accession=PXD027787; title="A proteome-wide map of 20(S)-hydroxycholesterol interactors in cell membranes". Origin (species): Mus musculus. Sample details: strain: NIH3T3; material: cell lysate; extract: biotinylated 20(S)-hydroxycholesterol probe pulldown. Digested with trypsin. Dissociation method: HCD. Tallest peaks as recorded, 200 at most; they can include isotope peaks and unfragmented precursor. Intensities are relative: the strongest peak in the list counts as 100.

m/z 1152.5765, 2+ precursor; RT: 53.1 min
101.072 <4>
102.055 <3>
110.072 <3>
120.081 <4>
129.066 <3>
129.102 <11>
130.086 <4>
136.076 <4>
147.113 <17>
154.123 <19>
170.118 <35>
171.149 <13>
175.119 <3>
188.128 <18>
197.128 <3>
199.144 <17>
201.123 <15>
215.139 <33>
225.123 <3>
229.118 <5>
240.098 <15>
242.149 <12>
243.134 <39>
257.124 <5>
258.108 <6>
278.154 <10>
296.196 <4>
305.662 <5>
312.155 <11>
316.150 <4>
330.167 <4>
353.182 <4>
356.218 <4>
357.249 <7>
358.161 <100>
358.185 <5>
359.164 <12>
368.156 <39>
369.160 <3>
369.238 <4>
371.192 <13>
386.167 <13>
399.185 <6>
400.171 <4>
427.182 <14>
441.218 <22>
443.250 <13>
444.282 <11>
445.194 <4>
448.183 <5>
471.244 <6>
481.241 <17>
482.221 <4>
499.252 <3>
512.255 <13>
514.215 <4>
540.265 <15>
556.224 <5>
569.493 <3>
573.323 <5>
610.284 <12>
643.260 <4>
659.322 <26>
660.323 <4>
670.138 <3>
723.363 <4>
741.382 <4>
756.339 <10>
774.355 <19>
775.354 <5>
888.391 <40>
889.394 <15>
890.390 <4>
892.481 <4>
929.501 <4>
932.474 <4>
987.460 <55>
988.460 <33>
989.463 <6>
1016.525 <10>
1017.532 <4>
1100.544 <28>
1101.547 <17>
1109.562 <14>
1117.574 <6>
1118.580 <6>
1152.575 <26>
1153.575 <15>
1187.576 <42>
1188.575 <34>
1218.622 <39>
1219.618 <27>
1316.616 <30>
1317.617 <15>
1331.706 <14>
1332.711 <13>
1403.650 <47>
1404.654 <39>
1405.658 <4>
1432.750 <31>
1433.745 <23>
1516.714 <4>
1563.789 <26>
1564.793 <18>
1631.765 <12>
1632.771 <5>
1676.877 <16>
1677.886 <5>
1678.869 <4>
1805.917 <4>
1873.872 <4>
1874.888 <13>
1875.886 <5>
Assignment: EQQLELMTITTSLQDESPLK
Assignment confidence: probable
Formula: C98H166N24O37S; Cleavages seen: 15 of 19; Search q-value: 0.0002; Protein's organism: Mus musculus; Measured neutral mass: 2303.138 Da; Stretches of unproven order: E1-Q2, L13-D15, P18-L19
Ion assignments: 368.156 is b3-H2O, 1218.622 is y11, 1432.750 is y13, 1100.544 is y10-NH3, 1219.618 is y11 iso1, 1563.789 is y14, 1433.745 is y13 iso1, 1564.793 is y14 iso1, 481.241 is b4-H2O, 1101.547 is y10-NH3 iso1, 147.113 is y1, 1676.877 is y15, 240.098 is b2-H2O, 1331.706 is y12, 386.167 is b3, 1332.711 is y12 iso1, 371.192 is internal QLE, 610.284 is b5-H2O, 444.282 is y4, 129.102 is y1-H2O, 1016.525 is y9, 357.249 is y3, 1118.580 is y10 iso1, 1117.574 is y10, 258.108 is b2, 1677.886 is y15 iso1, 573.323 is y5, 101.072 is immonium Q, 353.182 is internal QLE-H2O, 723.363 is b6-H2O, 929.501 is y8, 356.218 is internal LEL, 482.221 is b4-NH3, 741.382 is b6, 130.086 is y1-NH3, 1805.917 is y16, 1017.532 is y9 iso1, 369.160 is b3-H2O iso1, 499.252 is b4, 102.055 is a1